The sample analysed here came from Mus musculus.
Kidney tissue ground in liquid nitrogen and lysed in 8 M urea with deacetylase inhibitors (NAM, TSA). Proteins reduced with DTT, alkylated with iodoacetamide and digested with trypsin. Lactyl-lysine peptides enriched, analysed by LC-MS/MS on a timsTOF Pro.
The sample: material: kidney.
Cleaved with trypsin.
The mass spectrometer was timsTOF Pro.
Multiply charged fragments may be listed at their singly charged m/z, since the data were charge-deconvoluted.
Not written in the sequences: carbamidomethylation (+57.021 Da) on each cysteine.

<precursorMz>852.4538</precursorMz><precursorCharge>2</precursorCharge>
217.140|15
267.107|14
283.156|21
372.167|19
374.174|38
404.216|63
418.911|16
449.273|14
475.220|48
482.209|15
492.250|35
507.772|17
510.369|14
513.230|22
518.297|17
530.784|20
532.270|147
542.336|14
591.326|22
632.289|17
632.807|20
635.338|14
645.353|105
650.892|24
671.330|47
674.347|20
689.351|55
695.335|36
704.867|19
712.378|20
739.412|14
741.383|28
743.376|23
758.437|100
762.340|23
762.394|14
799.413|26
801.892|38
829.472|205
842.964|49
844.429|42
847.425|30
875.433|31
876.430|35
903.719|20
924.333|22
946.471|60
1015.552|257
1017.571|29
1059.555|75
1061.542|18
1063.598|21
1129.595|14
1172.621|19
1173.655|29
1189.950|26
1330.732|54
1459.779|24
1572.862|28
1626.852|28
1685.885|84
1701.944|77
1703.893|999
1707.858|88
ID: MLETK[hydroxyisobutyryl]WALLQEQK [probable, 90%]
Modified residues: hydroxyisobutyrylation on K5; Theoretical neutral mass: 1702.8964 Da; Precursor mass error: -2.0 ppm; Explained intensity: 65%; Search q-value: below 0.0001
Annotated peaks:
217.14	a(2)
374.17	b(3)
404.22	y(3)
475.22	b(4)
532.27	y(4)
645.35	y(5)
689.35	b(5)
758.44	y(6)
829.47	y(7)
875.43	b(6)
946.47	b(7)
1015.55	y(8)
1059.56	b(8)
1172.62	b(9)
1330.73	y(10)
1459.78	y(11)
1572.86	y(12)
1703.89	precursor